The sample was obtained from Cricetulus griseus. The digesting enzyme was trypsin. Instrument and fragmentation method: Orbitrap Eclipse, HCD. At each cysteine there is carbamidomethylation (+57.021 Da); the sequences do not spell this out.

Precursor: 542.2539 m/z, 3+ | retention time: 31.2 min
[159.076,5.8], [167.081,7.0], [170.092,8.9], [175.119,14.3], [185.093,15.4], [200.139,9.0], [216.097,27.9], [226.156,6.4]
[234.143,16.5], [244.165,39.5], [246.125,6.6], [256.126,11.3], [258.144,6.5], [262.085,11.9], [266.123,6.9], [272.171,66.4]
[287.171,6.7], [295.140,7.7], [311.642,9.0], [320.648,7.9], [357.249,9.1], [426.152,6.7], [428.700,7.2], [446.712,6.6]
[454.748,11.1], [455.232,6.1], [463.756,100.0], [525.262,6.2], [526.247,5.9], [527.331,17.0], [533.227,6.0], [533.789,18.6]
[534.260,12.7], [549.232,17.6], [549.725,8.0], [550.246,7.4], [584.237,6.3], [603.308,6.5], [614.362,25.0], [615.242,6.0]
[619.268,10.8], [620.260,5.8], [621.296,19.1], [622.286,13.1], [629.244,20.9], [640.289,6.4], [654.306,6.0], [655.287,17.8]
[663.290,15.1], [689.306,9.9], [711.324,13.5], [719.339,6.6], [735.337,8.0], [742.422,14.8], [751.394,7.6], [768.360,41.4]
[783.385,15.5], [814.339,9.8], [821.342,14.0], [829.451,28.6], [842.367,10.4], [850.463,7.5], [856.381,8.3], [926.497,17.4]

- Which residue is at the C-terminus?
  It is lysine (K).

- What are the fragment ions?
  y2 at 234.143, b2 at 266.123, b5-H2O++ at 311.642, b5++ at 320.648, b3 at 426.152, y4 at 526.247, b9++ at 550.246, b5-H2O at 622.286, b5 at 640.289, y5 at 655.287, b6 at 711.324, y12-H2O++ at 735.337, y6 at 783.385, b7 at 842.367

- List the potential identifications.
  HQCITAMKEYESK
Certainty: very high, 99%
Further peaks fit a co-eluting peptide: GTPSQSPVVGR/2 at m/z 542.79, with b2 at 159.076, y1 at 175.119, b3 at 256.126, y5 at 527.331, y6 at 614.362, y8 at 829.451, y9 at 926.497